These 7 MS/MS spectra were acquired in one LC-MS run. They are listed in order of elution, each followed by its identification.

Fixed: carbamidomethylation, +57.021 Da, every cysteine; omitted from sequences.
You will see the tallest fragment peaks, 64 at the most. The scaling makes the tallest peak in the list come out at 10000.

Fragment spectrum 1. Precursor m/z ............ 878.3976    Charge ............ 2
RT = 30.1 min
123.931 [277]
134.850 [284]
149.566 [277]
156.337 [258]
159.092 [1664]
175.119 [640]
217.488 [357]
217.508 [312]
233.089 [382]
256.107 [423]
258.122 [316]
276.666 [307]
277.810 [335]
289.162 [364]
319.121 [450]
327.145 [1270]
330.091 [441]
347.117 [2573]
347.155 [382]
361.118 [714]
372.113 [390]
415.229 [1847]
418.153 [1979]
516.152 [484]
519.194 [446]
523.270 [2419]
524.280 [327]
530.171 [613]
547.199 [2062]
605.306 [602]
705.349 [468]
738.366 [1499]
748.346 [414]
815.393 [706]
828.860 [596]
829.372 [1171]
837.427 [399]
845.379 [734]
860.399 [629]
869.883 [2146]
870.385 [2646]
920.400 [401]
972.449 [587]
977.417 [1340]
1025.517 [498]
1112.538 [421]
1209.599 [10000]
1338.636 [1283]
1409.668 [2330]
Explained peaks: 175.12 y1+ +R | 289.16 y2+ +N | 523.27 y4+ +PH | 738.37 y6+ +NT | 837.43 y7+ +V | 1025.52 y9+ +ST | 1112.54 y10+ +S | 1209.60 y11+ +P | 605.31 y11++ | 1338.64 y12+ +E | 1409.67 y13+ +A | 705.35 y13++ | 347.12 b2+ +WC | 418.15 b3+ +A | 547.20 b4+ +E | 319.12 a2+ | 869.88 p-NH3++ | 361.12 int(CAE) | 159.09 imm(W) | 870.39 p-NH3++ isotope
Top candidate: WCAEPSSTVNTPHNR
Estimated probability: 0.99
Formula: C73H110N24O25S | Mass error: +0.7 ppm | Source protein: Zinc finger and BTB domain-containing protein 1 (ZBTB1, Q9Y2K1) | Species: Homo sapiens | Observed mass: 1754.781 Da

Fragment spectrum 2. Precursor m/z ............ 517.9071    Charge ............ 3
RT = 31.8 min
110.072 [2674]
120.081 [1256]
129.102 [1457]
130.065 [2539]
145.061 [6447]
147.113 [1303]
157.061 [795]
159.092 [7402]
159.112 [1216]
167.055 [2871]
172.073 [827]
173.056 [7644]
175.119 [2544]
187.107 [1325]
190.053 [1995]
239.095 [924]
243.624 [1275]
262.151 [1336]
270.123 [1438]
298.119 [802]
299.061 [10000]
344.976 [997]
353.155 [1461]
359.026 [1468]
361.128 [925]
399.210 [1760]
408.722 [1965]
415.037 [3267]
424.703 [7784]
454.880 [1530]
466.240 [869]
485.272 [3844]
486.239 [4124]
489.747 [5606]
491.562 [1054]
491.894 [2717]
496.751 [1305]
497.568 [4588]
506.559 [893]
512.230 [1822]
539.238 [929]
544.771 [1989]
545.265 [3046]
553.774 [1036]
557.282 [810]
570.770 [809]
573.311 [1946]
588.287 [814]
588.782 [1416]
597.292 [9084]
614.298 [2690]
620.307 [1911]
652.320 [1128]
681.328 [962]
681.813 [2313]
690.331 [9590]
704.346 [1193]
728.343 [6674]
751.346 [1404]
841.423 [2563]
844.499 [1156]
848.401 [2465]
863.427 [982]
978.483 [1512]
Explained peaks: 175.12 y1+ +R | 262.15 y2+ +S | 399.21 y3+ +H | 486.24 y4+ +S | 243.62 y4++ | 557.28 y5+ +A | 614.30 y6+ +G | 728.34 y7+ +N | 841.42 y8+ +I | 978.48 y9+ +H | 489.75 y9++ | 553.77 y10++ +Q | 597.29 y11++ +S | 690.33 y12++ +W | 173.06 b1+ +(carb)-E | 544.77 y10-H2O++ | 545.27 y10-NH3++ | 588.29 y11-H2O++ | 588.78 y11-NH3++ | 681.33 y12-H2O++ | 681.81 y12-NH3++ | 145.06 a1+ | 512.23 p-NH3+++ | 172.07 int(NG) | 353.16 int(SQH) | 466.24 int(SQHI) | 539.24 int(WSQH) | 110.07 imm(H) | 159.09 imm(W)
Top candidate: (carb)-EWSQHINGASHSR
Estimated probability: 0.99
Formula: C64H94N24O22 | Mass error: +1.3 ppm | Source protein: Matrin-3 (MATR3, P43243) | Species: Homo sapiens | Observed mass: 1550.699 Da

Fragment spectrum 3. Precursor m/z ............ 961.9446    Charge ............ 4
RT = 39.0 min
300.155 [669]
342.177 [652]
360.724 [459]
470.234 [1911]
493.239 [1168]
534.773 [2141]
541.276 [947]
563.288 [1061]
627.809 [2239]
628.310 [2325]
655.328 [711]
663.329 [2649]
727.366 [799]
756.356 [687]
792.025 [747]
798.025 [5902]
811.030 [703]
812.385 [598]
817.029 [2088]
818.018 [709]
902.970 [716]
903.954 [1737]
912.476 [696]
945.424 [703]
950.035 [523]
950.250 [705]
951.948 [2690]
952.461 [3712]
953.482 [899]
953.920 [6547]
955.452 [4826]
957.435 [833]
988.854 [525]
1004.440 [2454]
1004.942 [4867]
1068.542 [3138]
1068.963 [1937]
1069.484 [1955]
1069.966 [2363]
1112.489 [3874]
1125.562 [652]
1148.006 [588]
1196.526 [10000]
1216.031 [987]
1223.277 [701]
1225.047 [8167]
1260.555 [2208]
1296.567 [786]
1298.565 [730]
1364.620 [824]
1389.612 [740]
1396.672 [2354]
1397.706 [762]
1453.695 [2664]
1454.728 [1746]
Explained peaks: 1364.62 y12+ | 953.92 y18++ | 1004.44 y19++ +T | 1068.96 y20++ +E | 1112.49 y21++ +S | 1148.01 y22++ +A | 1196.53 y23++ +P | 798.03 y23+++ | 1225.05 y24++ +G | 817.03 y24+++ | 1260.56 y25++ +A | 342.18 b5+ | 470.23 b6+ +Q | 541.28 b7+ +A | 628.31 b8+ +S | 756.36 b9+ +Q | 955.45 b11+ +AQ | 1068.54 b12+ +L | 1125.56 b13+ +G | 1396.67 b16+ +EAA | 1453.70 b17+ +G | 945.42 y18-NH3++ | 1216.03 y24-H2O++ | 957.44 p-H2O++++ | 300.16 int(LGE) | 1004.94 y19++ isotope
Top candidate: AAAGAQASQAQLGEAAGPASETPAGTESPHSSASPCQEHK
Estimated probability: 0.90
Formula: C156H246N50O62S | Mass error: +3.6 ppm | Source protein: Hepatocyte nuclear factor 3-beta (FOXA2, Q9Y261) | Species: Homo sapiens | Observed mass: 3843.749 Da

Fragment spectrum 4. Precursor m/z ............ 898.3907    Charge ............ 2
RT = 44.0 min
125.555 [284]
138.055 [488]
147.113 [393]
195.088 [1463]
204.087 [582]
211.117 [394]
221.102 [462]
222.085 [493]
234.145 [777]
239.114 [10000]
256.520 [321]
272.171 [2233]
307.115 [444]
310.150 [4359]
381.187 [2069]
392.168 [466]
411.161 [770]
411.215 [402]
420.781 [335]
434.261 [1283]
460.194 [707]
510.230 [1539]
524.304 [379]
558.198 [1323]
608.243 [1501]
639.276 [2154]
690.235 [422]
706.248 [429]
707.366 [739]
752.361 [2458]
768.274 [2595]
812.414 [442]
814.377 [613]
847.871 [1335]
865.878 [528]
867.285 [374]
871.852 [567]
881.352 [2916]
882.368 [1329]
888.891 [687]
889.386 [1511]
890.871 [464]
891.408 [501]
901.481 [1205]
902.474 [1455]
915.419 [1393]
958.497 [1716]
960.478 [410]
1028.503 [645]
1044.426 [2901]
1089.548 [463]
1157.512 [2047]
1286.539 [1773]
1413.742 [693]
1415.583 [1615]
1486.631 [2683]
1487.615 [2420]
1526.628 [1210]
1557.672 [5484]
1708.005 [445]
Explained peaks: 392.17 y3+ +CGR | 608.24 y5+ +SE | 768.27 y6+ +C | 881.35 y7+ +L | 1044.43 y8+ +Y | 1157.51 y9+ +L | 1286.54 y10+ +E | 1415.58 y11+ +E | 1486.63 y12+ +A | 1557.67 y13+ +A | 847.87 y14++ +H | 239.11 b2+ +TH | 310.15 b3+ +A | 381.19 b4+ +A | 510.23 b5+ +E | 639.28 b6+ +E | 752.36 b7+ +L | 915.42 b8+ +Y | 1028.50 b9+ +L | 221.10 b2-H2O+ | 211.12 a2+ | 889.39 p-H2O++
Top candidate: THAAEELYLCSECGR
Estimated probability: 0.99
Formula: C73H114N22O27S2 | Mass error: +0.2 ppm | Source protein: Zinc finger protein 202 (ZNF202, O95125) | Species: Homo sapiens | Observed mass: 1794.767 Da

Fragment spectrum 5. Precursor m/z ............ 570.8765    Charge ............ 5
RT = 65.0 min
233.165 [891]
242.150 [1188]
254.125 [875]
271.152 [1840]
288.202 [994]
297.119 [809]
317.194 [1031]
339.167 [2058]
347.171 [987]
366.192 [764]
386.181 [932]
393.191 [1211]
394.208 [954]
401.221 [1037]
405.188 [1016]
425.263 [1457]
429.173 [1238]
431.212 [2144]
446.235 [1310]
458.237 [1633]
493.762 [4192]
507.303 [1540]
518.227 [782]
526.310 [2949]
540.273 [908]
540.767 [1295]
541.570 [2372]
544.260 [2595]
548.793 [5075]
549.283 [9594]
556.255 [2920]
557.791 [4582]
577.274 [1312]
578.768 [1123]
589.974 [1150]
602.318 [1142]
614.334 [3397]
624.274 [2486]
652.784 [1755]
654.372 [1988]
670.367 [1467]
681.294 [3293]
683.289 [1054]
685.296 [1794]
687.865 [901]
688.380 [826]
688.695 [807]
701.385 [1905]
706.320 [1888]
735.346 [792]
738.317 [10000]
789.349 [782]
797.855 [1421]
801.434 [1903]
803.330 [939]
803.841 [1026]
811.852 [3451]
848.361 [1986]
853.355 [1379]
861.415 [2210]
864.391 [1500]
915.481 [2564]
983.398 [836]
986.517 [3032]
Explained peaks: 288.20 y2+ +LR | 425.26 y3+ +H | 526.31 y4+ +T | 654.37 y5+ +Q | 801.43 y6+ +F | 401.22 y6++ | 915.48 y7+ +N | 986.52 y8+ +A | 493.76 y8++ | 557.79 y9++ +Q | 614.33 y10++ +L | 687.87 y11++ +F | 271.15 b2+ +NR | 602.32 b5+ +PPH | 701.39 b6+ +V | 861.42 b7+ +C | 431.21 b7++ | 544.26 b9++ +PE | 624.27 b10++ +C | 652.78 b11++ +G | 681.29 b12++ +G | 738.32 b13++ +N | 811.85 b14++ +F | 541.57 b14+++ | 549.28 y9-NH3++ | 254.13 b2-NH3+ | 242.15 int(LQ)
Top candidate: NRPPHVCPECGGNFLQANFQTHLR selected as M+1
Estimated probability: 0.90
Formula: C122H185N41O35S2 | Source protein: Zinc finger protein 687 (ZNF687, Q8N1G0) | Species: Homo sapiens | Observed mass: 2849.346 Da (M+1 peak)

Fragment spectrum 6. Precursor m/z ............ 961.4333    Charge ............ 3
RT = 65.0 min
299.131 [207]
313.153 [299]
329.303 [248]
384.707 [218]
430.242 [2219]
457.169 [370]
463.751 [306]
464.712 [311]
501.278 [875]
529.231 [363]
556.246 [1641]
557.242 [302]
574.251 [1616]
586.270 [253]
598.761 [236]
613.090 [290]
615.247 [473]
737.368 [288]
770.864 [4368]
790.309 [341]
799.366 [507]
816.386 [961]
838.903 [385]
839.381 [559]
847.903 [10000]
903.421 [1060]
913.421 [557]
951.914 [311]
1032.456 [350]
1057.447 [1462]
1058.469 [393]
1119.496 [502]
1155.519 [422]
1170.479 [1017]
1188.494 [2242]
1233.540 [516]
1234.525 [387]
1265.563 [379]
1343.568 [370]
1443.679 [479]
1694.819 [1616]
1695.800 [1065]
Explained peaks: 430.24 y4+ | 501.28 y5+ +A | 816.39 y8+ +GEE | 903.42 y9+ +S | 1032.46 y10+ +E | 1119.50 y11+ +S | 1233.54 y12+ +N | 1443.68 y14+ +PL | 770.86 y15++ +P | 1694.82 y17+ +PG | 847.90 y17++ | 913.42 y18++ +M | 574.25 b5+ | 799.37 b7+ +PQ | 1057.45 b9+ +EE | 1188.49 b10+ +M | 838.90 y17-H2O++ | 839.38 y17-NH3++ | 457.17 b4-H2O+ | 556.25 b5-H2O+ | 1170.48 b10-H2O+ | 615.25 int(PQEEM)
Top candidate: M(ox)PETVPQEEMPGPPLNSESGEEAPTGR
Estimated probability: 0.99
Formula: C119H188N32O47S2 | Mass error: +1.2 ppm | Source protein: DNA-directed RNA polymerase I subunit RPA34 (POLR1G, O15446) | Species: Homo sapiens | Observed mass: 2881.278 Da

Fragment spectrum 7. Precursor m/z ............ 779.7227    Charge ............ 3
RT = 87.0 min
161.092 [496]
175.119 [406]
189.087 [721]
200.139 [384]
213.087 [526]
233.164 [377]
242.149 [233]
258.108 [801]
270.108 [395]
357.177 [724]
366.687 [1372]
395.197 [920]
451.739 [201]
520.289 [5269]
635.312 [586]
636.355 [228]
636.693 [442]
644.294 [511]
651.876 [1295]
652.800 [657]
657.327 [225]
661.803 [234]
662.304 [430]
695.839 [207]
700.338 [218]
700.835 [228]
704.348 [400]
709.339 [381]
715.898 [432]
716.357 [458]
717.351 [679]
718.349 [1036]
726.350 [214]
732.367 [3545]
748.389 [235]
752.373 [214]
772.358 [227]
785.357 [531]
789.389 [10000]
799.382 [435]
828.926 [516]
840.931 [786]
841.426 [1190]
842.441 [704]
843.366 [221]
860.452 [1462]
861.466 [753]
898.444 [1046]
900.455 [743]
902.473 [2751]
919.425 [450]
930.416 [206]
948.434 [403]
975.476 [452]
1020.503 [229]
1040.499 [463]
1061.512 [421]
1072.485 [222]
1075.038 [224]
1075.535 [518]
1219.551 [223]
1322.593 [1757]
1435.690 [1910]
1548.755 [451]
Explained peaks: 175.12 y1+ +R | 520.29 y4+ +PTF | 732.37 y6+ +PD | 366.69 y6++ | 789.39 y7+ +G | 395.20 y7++ | 902.47 y8+ +I | 451.74 y8++ | 900.46 y16++ | 1075.04 y19++ +SVY | 189.09 b2+ +ST | 772.36 b7+ | 919.43 b8+ +F | 1322.59 b12+ | 661.80 b12++ | 1435.69 b13+ +L | 718.35 b13++ | 1548.76 b14+ +I | 258.11 b3-H2O+ | 357.18 b4-H2O+ | 652.80 b12-H2O++ | 709.34 b13-H2O++ | 161.09 a2+ | 213.09 int(PD) | 270.11 int(GPD) | 1075.54 y19++ isotope
Top candidate: STSVYPHFSTTNLIGPDPTFR
Estimated probability: 0.99
Formula: C106H157N27O33 | Mass error: +1.1 ppm | Source protein: Zinc finger homeobox protein 4 (ZFHX4, Q86UP3) | Species: Homo sapiens | Observed mass: 2336.146 Da

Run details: Sample origin: Homo sapiens. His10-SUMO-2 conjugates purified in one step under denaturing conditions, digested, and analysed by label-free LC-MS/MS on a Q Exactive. Experimental condition: strain: U2OS; treatment: untreated; time: 0 h; extract: His10-SUMO-2 conjugate purification (denaturing). Digested with trypsin. The fragmentation method was HCD.